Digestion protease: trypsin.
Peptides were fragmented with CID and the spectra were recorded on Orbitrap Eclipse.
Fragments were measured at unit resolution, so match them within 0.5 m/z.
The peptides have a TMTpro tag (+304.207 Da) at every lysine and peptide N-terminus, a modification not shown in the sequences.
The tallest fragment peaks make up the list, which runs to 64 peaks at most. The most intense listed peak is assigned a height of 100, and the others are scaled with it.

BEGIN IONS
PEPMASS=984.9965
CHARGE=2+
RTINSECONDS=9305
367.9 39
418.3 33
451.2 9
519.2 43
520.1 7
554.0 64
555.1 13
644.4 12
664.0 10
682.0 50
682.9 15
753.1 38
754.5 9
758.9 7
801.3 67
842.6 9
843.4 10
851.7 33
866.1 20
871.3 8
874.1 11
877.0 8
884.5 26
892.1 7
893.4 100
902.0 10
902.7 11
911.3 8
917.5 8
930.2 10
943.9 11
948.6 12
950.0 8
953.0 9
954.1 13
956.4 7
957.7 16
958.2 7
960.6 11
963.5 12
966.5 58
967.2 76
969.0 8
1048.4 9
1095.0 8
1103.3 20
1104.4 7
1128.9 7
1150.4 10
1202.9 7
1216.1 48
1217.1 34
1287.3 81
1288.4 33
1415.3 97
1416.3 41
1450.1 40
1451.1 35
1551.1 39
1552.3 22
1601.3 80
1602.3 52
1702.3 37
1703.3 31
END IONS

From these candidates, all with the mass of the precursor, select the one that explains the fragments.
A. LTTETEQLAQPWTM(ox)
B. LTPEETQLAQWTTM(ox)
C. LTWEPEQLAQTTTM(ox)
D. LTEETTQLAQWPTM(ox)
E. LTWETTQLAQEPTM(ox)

Selected: B, LTPEETQLAQWTTM(ox). In terms of matched b and y ions, the counts are 4 for A, 16 for B, 6 for C, 4 for D and 4 for E.

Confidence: firm
Marked peaks:
y3: 367.9
y4: 554.0
y5: 682.0
y6: 753.1
y7: 866.1
b1: 418.3
b2: 519.2
b5: 874.1
b7: 1103.3
b9: 1287.3
b10: 1415.3
y5-H2O: 664.0
b6-NH3: 958.2
b2 M+1: 520.1
y4 M+1: 555.1
y5 M+1: 682.9
b7 M+1: 1104.4
b9 M+1: 1288.4
b10 M+1: 1416.3